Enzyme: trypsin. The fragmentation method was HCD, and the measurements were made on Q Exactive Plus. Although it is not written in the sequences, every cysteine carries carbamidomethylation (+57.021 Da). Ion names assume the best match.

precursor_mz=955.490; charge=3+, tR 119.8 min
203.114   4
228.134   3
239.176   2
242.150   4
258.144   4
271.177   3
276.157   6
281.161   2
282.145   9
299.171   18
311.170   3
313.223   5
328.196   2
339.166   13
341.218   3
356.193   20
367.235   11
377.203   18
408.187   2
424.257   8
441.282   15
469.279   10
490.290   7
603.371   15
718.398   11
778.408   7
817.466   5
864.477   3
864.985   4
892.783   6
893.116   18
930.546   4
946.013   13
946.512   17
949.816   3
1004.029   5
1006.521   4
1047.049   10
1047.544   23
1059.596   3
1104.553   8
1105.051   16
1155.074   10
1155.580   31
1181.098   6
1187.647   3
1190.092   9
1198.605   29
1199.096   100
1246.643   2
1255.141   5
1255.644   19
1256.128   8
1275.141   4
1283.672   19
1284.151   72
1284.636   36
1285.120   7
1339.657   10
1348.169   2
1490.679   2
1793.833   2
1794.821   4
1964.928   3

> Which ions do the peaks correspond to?
276.16 y2 +EK, 377.20 y3 +T, 490.29 y4 +L, 603.37 y5 +L, 718.40 y6 +D, 817.47 y7 +V, 930.55 y8 +L, 1059.60 y9 +E, 1187.65 y10 +Q, 864.48 y15++, 946.01 y16++ +Y, 1047.05 y18++ +SD, 1104.55 y19++ +D, 1155.07 y20++ +T, 1198.61 y21++ +S, 1255.14 y22++ +L, 1283.67 y23++ +G, 299.17 b3 +GLQ, 356.19 b4 +G, 469.28 b5 +L, 258.14 y2-H2O, 1190.09 y21-NH3++, 1246.64 y22-NH3++, 1275.14 y23-NH3++, 281.16 b3-H2O, 282.15 b3-NH3, 339.17 b4-NH3, 271.18 a3, 328.20 a4, 441.28 a5, 949.82 precursor-NH3+++, 864.99 y15++ 13C, 946.51 y16++ 13C, 1047.54 y18++ 13C, 1105.05 y19++ 13C

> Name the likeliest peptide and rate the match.
GLQGLSTDSDYGLRDVQELVDLLTEK
Confidence: confident

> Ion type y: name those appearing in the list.
y2, y3, y4, y5, y6, y7, y8, y9, y10, y15, y16, y18, y19, y20, y21, y22 and y23.

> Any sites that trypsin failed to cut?
1, on the C-terminal side of R14.